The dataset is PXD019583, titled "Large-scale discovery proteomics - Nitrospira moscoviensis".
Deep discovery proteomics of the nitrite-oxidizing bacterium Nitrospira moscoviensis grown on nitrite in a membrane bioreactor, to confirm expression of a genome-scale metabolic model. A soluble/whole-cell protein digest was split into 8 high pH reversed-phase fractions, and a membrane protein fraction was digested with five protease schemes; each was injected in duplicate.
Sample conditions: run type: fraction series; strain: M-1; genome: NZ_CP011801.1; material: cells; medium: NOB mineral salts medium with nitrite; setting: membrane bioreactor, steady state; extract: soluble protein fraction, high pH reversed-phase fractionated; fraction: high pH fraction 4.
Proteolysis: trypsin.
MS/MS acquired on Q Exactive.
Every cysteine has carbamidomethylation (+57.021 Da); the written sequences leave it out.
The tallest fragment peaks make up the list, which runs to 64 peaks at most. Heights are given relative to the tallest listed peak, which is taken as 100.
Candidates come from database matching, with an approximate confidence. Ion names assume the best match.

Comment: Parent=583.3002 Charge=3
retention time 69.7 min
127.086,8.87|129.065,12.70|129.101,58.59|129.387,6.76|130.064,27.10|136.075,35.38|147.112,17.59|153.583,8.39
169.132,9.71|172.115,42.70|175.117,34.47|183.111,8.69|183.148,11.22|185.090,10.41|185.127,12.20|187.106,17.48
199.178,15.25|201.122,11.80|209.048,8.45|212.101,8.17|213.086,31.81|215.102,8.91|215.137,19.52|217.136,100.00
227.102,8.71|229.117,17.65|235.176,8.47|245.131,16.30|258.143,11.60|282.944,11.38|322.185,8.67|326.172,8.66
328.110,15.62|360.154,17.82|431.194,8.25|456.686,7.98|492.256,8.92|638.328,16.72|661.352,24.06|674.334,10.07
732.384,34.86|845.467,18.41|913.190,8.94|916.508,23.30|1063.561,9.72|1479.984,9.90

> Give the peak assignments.
147.112 is y1 +K | 661.352 is y6 | 732.384 is y7 +A | 845.467 is y8 +L | 916.508 is y9 +A | 1063.561 is y10 +F | 638.328 is y12++ +PD | 245.131 is b2 +MI | 129.101 is y1-H2O | 258.143 is y2-H2O | 217.136 is a2 | 328.110 is int. DPD | 360.154 is int. PDF

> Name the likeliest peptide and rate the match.
MIIDPDFALAGAEKEK (0.99)